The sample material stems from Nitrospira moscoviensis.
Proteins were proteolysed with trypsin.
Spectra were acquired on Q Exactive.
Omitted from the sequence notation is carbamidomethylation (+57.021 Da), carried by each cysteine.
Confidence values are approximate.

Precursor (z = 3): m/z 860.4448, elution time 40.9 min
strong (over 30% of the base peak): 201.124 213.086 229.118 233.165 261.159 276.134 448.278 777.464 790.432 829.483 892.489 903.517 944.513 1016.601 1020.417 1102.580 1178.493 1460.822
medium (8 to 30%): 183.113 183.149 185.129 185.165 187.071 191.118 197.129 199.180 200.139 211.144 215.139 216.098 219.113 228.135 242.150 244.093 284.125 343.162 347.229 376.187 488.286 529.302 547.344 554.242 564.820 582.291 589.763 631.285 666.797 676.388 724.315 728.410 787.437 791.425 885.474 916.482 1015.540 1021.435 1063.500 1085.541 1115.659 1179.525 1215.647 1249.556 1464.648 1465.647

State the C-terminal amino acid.
K = lysine.

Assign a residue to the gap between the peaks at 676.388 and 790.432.
Peak-to-peak difference 114.044; matches asparagine (N), residue mass 114.043.

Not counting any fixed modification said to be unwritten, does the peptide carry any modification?
No, none to report.

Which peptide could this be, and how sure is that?
APDFDRVFDDATNVIINEVTSLK 0.99

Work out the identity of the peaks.
347.23 y3, 448.28 y4, 547.34 y5, 676.39 y6, 790.43 y7, 903.52 y8, 1016.60 y9, 1115.66 y10, 284.13 b3, 1063.50 b9, 1178.49 b10, 589.76 b10++, 1249.56 b11, 1464.65 b13, 666.80 b12-H2O++, 724.32 b13-NH3++, 343.16 internal-NEV, 631.29 internal-PDFDR, 1465.65 b13 M+1

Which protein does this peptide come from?
histidine kinase (NITMOv2_1112, A0A0K2G9B4), residues 586 to 608.